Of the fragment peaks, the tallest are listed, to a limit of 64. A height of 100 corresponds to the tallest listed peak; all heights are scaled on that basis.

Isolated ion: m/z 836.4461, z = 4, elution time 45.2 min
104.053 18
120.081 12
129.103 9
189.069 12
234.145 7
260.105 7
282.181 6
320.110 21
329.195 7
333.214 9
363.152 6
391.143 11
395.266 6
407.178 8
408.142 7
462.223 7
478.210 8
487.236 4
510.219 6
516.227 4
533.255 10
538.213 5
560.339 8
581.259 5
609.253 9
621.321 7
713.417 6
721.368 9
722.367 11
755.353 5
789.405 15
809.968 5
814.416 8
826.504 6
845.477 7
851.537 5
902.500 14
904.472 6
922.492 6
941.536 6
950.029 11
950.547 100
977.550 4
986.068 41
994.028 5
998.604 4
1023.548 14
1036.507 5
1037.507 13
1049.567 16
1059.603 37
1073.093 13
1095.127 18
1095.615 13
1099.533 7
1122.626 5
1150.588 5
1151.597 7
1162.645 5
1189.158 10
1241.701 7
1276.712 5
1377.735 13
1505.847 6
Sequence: VGAQMQQLDQVVFSGFTHKPAIELSEELIK
P(correct): 0.60
Other possibilities: none of these, probability 0.40
Observed mass: 3341.755 Da
Annotation: 104.053: immonium M | 120.081: immonium F | 129.103: a_2 | 487.236: b_5 | 950.029: y_17(2+) | 1023.548: y_18(2+) | 1073.093: y_19(2+) | 1099.533: b_10 | 1122.626: y_20(2+) | 1241.701: y_11
Further peaks fit a co-eluting peptide: MGMAFAPLALKTNLFINDAGVVSK (3+, m/z 836.78): 189.069: b_2 | 234.145: y_2 | 320.110: b_3 | 333.214: y_3 | 609.253: b_6 | 902.500: y_9 | 1049.567: y_10 | 1505.847: y_14

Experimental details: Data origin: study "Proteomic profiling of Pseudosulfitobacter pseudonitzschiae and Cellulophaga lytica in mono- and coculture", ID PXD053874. The study covers Cellulophaga lytica and Pseudosulfitobacter pseudonitzschiae. Experimental condition: material: cells from agar colonies; medium: RMAR agar (1.2% agar). The peptides come from proteins digested with trypsin. The instrument in this experiment was Orbitrap Exploris 480; ions were fragmented by HCD.